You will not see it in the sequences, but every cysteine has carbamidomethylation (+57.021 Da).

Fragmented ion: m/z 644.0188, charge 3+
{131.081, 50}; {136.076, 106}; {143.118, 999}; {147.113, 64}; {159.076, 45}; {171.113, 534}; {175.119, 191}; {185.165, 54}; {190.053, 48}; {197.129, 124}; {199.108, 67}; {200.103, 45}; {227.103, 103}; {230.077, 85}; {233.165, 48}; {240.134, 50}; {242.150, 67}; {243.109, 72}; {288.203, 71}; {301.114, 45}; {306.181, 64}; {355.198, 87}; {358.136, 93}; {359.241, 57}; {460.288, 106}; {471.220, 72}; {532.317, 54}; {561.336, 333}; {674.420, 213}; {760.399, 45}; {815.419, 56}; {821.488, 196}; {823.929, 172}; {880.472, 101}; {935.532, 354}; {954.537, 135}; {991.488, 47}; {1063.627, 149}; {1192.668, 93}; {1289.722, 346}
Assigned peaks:
| m/z | ion |
|---|---|
| 143.12 | a2 |
| 171.11 | b2 |
| 935.53 | y8 |
| 1289.72 | y11 |
| 561.34 | y5 |
| 674.42 | y6 |
| 821.49 | y7 |
| 175.12 | y1 |
| 823.93 | y15^2 |
| 1063.63 | y9 |
| 460.29 | y4 |
| 227.10 | int(PE) |
| 880.47 | y16^2 |
| 1192.67 | y10 |
| 358.14 | int(GAND) |
| 355.20 | int(PEK) |
| 230.08 | int(ND) |
| 243.11 | int(GAN) |
| 288.20 | y2 |
| 242.15 | int(LGA) |
| 199.11 | int(PE-CO) |
| 359.24 | y3 |
| 815.42 | y15-NH3^2 |
| 532.32 | y9^2 |
| 301.11 | int(AND) |
Call: AVLGANDPEKNFLTTAIR [high]
Mods: none
Chemical formula: C85H140N24O27
Precursor error: +1.3 ppm
Cleavages seen: 13 of 17
Species: Homo sapiens
Neutral mass: 1929.035 Da

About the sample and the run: In terms of species, the sample is from Homo sapiens. For digestion, trypsin was used. Fragmentation method: HCD.